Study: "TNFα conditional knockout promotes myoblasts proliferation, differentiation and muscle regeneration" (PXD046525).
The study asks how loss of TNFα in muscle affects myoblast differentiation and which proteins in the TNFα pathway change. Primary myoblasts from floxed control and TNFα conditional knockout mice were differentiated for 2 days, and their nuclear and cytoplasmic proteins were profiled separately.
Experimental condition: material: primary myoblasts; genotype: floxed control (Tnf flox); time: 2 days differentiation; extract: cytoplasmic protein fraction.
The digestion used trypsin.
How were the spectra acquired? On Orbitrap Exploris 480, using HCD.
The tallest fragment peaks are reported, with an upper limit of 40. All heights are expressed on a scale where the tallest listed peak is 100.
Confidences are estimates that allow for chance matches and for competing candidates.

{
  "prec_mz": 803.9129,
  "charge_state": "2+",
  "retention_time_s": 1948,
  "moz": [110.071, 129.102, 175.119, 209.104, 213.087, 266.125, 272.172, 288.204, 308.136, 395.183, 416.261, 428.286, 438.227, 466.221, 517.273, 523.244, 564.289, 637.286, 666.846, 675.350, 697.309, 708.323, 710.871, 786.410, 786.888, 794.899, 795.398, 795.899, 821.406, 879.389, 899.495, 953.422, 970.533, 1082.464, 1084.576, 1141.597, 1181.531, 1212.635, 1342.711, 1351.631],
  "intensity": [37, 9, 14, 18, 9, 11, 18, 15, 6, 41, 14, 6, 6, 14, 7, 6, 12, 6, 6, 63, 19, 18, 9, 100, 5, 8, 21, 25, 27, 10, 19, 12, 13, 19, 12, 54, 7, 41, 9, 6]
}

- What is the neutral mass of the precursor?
  1605.811 Da, from (m/z − 1.00728) × 2.

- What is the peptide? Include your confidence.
  WAHAGNAIPSADQIR [near certain]

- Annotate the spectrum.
  immonium H 110.07
y1 175.12
internal AH 209.10
internal HAG 266.13
y2 288.20
b3 395.18
y3 416.26
a4 438.23
b4 466.22
b5 523.24
b6 637.29
y13++ 675.35
b7 708.32
y14++ 710.87
y7 786.41
precursor-H2O++ 794.90
precursor-NH3++ 795.40
precursor-NH3++ 13C 795.90
b8 821.41
y8 899.50
y9 970.53
y10 1084.58
y11 1141.60
y12 1212.64

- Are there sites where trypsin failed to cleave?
  Count: 0.

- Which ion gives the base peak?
  The ion observed at m/z 786.410 is y7. It represents the last 7 residues (PSADQIR), charge 1+.

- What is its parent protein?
  Protein ERGIC-53 (Lman1, Q9D0F3), residues 75 to 89.